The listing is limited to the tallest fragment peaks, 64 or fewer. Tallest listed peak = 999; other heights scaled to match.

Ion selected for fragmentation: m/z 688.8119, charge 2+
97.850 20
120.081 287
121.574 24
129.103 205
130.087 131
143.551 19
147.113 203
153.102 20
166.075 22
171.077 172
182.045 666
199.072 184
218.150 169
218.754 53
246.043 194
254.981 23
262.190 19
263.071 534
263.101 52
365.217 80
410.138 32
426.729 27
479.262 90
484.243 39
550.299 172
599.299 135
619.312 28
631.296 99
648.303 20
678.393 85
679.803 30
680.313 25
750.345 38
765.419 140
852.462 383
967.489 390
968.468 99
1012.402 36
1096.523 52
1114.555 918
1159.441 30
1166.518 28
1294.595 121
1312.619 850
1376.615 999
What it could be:
1. DM(+15.99)FDSSKANFAK | 99%
Mods: oxidation on M2; Explained intensity: 69%; Bonds covered: 11 of 11; Taxon: Homo sapiens; Precursor neutral mass: 1375.609 Da; Order not shown by the fragments: none
What each peak is:
imm(F)	120.081
y1-H2O	129.103
y1-NH3	130.087
y1	147.113
b2-CH4SO	199.072
y2	218.150
b2	263.071
int FD	263.101
y3	365.217
b3	410.138
y8²⁺	426.729
y4	479.262
y9²⁺	484.243
y5	550.299
y11-CH4SO²⁺	599.299
y11²⁺	631.296
y6	678.393
p-H2O²⁺	679.803
y7	765.419
y8	852.462
y9	967.489
b9	1012.402
y10	1114.555
b11-CH4SO	1166.518
p	1376.615

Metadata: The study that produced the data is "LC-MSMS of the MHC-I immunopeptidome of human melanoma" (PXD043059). The biological source of the sample is Homo sapiens. Sample conditions: extract: MHC class I immunoprecipitated peptides. Protease: none. Instrument for these spectra: orbitrap.